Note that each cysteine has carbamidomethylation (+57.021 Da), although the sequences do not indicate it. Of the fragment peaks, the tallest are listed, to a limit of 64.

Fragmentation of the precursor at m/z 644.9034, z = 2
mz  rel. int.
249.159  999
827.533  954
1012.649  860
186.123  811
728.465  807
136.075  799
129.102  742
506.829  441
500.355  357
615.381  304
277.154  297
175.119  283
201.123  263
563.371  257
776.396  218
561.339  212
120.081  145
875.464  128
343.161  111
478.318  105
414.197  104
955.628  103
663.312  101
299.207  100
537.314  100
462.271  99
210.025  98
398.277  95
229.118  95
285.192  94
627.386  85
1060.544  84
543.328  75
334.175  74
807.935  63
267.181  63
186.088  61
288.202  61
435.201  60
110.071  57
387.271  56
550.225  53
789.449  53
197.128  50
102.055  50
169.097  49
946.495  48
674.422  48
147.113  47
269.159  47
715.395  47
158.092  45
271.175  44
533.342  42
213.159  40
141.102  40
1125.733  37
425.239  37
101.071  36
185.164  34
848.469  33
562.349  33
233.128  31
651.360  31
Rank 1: YLGKVLDLVLR
Assignment confidence: 0.99
Modified residues: none
Formula: C61H105N15O15
Error: +0.6 ppm
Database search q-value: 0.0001
From protein: Clustered mitochondria protein homolog (Cluh, Q5SW19)
Location: 790-800
Observed mass: 1287.792 Da
Residues the ladder does not order: none
Marked peaks: 136.075 -> imm. Y, 158.092 -> y1-NH3, 175.119 -> y1, 185.164 -> VL-CO internal, 186.123 -> GK internal, 201.123 -> LD-CO internal, 213.159 -> VL internal, 229.118 -> LD internal, 249.159 -> a2, 271.175 -> y2-NH3, 277.154 -> b2, 285.192 -> GKV internal, 288.202 -> y2, 299.207 -> LGK internal, 334.175 -> b3, 387.271 -> y3, 398.277 -> LGKV internal, 462.271 -> b4, 478.318 -> y8++, 500.355 -> y4, 506.829 -> y9++, 533.342 -> a5, 543.328 -> b5-H2O, 561.339 -> b5, 563.371 -> y10++, 615.381 -> y5, 674.422 -> b6, 728.465 -> y6, 789.449 -> b7, 827.533 -> y7, 955.628 -> y8, 1012.649 -> y9, 1125.733 -> y10

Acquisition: Species listed for the study: Homo sapiens and Mus musculus. Enzyme: trypsin. MS/MS acquired on Q Exactive.